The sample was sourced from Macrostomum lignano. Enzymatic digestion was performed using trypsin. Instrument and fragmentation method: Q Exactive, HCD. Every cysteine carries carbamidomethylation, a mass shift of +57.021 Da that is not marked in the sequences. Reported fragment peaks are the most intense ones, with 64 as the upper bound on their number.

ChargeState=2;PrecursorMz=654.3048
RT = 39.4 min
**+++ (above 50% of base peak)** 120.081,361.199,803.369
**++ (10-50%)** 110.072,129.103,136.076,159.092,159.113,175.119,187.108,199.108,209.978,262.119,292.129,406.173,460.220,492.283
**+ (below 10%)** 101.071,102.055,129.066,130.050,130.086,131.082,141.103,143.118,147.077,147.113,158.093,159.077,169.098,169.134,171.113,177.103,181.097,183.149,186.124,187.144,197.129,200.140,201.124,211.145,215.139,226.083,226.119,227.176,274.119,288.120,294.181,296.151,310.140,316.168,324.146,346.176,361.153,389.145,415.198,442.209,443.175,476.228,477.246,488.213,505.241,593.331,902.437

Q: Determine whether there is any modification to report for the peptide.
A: The answer is no.

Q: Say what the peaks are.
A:
175.119 → y1
361.199 → y2
476.228 → y3
803.369 → y6
902.437 → y7
292.129 → b3
406.173 → b4
505.241 → b5
158.093 → y1-NH3
274.119 → b3-H2O
389.145 → b4-NH3
488.213 → b5-NH3
477.246 → a5
169.134 → int. VP-CO
171.113 → int. PT-CO
181.097 → int. PT-H2O
197.129 → int. VP
199.108 → int. PT
262.119 → int. FN
443.175 → int. PTED
102.055 → immonium E
120.081 → immonium F
159.092 → immonium W

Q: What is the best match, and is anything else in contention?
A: SGFNVPTEDWR, probability 99%

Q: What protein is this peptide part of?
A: UspA domain-containing protein (BOX15_Mlig017709g2, A0A267GJC1), residues 55 to 65; number of other genes with the same peptide: 1.

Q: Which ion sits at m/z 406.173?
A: You are looking at b4 at m/z 406.173, which corresponds to the first 4 residues (SGFN), charge 1+.